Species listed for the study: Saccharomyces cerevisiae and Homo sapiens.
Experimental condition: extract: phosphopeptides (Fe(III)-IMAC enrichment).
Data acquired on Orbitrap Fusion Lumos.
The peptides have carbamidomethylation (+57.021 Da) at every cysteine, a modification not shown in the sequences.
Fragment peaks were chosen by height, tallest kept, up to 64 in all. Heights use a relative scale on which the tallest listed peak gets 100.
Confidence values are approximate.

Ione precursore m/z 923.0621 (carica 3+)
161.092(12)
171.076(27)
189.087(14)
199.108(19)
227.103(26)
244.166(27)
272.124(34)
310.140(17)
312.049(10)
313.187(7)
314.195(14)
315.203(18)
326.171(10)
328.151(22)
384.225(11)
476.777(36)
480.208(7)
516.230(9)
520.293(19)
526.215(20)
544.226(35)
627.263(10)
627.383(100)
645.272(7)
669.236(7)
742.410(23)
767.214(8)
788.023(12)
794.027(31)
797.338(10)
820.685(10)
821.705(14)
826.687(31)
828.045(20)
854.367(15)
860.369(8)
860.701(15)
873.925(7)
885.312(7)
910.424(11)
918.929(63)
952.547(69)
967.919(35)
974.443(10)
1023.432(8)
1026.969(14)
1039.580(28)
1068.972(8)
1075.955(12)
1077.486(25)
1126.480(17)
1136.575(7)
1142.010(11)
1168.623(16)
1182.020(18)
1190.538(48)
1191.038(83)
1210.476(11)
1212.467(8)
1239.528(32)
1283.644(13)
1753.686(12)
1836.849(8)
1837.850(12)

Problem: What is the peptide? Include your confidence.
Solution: TSTPETSEPES(+79.97)EEDESPIDPSKAPK
Match confidence: 0.99

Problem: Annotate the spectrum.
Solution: 161.092 [a2], 171.076 [b2-H2O], 189.087 [b2], 199.108 [internal TP], 227.103 [internal PE], 244.166 [y2], 272.124 [b3-H2O], 310.140 [internal TPE-H2O], 313.187 [internal PSK], 314.195 [y6++], 315.203 [y3], 326.171 [internal PID], 328.151 [internal TPE], 384.225 [internal PSKA], 476.777 [y9++], 516.230 [b5], 520.293 [y10++], 544.226 [internal PETSE], 627.383 [y6], 742.410 [y7], 767.214 [internal PES(+79.97)EED], 826.687 [y22+++], 860.369 [y23+++], 860.701 [y23+++ isotope], 918.929 [y17-H3PO4++], 952.547 [y9], 967.919 [y17++], 1023.432 [y18-H2O++], 1026.969 [y19-H3PO4++], 1039.580 [y10], 1075.955 [y19++], 1077.486 [y20-H3PO4++], 1126.480 [y20++], 1142.010 [y21-H3PO4++], 1168.623 [y11], 1190.538 [y22-H3PO4++], 1191.038 [y22-H3PO4++ isotope], 1239.528 [y22++], 1283.644 [y12], 1836.849 [y17-H3PO4], 1837.850 [y17-H3PO4 isotope]